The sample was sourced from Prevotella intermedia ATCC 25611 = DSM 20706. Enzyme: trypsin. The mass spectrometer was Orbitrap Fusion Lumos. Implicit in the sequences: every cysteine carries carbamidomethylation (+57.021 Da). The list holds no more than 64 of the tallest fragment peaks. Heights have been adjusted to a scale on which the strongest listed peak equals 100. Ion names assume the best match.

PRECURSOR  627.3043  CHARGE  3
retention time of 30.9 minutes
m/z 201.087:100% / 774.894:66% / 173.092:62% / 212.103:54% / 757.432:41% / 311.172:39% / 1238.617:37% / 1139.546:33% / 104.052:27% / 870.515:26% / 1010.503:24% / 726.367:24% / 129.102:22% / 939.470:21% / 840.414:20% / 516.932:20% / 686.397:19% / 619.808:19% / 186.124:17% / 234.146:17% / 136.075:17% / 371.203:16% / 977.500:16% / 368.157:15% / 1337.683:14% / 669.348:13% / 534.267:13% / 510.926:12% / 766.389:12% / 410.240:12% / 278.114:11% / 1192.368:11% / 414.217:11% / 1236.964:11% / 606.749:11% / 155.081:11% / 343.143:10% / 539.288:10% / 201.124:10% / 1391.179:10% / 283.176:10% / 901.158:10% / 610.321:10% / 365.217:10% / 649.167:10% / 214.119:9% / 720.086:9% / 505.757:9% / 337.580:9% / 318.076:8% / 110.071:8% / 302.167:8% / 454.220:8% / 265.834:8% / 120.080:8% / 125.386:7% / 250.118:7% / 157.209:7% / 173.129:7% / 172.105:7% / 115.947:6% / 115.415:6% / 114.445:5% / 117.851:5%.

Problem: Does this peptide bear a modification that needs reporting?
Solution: No.

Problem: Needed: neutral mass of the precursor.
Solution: The expression (m/z − 1.00728) × 3 evaluates to 1878.891 Da.

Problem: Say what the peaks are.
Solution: 234.146 (y2 +SK); 371.203 (y3 +H); 534.267 (y4 +Y); 939.470 (y7 +YNK); 1010.503 (y8 +A); 505.757 (y8^2+); 1139.546 (y9 +E); 1238.617 (y10 +V); 619.808 (y10^2+); 1337.683 (y11 +V); 669.348 (y11^2+); 726.367 (y12^2+ +N); 774.894 (y13^2+ +P); 516.932 (y13^3+); 840.414 (y14^2+ +M); 201.087 (b2 +AE); 129.102 (y1-H2O); 173.092 (a2); 186.124 (internal NV-CO); 212.103 (internal PN); 214.119 (internal NV); 250.118 (internal YN-CO); 278.114 (internal YN); 311.172 (internal PNV); 343.143 (internal MPN); 410.240 (internal PNVV); 610.321 (internal PNVVEA); 104.052 (Imm-M); 110.071 (Imm-H); 136.075 (Imm-Y)

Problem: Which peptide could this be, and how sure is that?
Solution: AEMPNVVEAYNKYHSK [99%]